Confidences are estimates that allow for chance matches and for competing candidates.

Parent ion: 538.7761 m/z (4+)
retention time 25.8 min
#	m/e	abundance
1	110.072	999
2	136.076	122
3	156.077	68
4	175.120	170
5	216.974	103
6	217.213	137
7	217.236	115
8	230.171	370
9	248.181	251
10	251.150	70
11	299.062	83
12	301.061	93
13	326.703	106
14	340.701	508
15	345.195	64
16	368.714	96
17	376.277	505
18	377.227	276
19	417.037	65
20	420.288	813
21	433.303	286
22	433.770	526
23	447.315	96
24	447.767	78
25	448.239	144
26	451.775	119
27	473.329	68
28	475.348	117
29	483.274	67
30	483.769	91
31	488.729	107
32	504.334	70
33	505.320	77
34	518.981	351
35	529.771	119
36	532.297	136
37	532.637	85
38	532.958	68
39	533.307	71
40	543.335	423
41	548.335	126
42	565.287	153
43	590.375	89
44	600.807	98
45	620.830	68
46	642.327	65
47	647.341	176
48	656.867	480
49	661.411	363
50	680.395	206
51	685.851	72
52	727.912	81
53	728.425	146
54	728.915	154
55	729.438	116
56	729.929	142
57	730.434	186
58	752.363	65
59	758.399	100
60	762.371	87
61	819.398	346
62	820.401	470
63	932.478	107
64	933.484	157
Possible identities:
1. [+229.1629]-GC[+57.0215]TPLHYAATSDTDGK[+229.1629] (firm)
Mass error: +3.7 ppm
Share of listed intensity explained: 25%
Bonds covered: 7 of 15
Precursor neutral mass: 2151.075 Da
Annotation: [(110.072, "H immonium"), (136.076, "Y immonium"), (230.171, "tag ion"), (376.277, "y1"), (433.303, "y2"), (448.239, "b6++"), (529.771, "b7++"), (565.287, "b8++"), (600.807, "b9++"), (642.327, "b10-H2O++"), (685.851, "b11-H2O++"), (752.363, "b12++")]
Probably co-isolated: [+229.1629]-IAEHLGDSQSLGR [z=3] - y1 175.120, b3 543.335, b4 680.395, y8 819.398, y9 932.478

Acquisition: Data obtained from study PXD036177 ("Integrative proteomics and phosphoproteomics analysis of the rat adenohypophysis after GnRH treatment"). The specimen is from Rattus norvegicus. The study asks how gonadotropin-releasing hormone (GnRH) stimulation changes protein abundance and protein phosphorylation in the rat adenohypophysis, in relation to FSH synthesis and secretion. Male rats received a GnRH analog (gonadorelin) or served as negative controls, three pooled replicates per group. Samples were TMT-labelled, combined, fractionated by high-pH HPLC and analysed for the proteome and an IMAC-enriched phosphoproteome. Conditions of this sample: material: adenohypophysis; multiplexed conditions: negative control and GnRH (gonadorelin) treated. Proteolysis was carried out with trypsin. The instrument was Q Exactive HF, and the fragmentation method was HCD.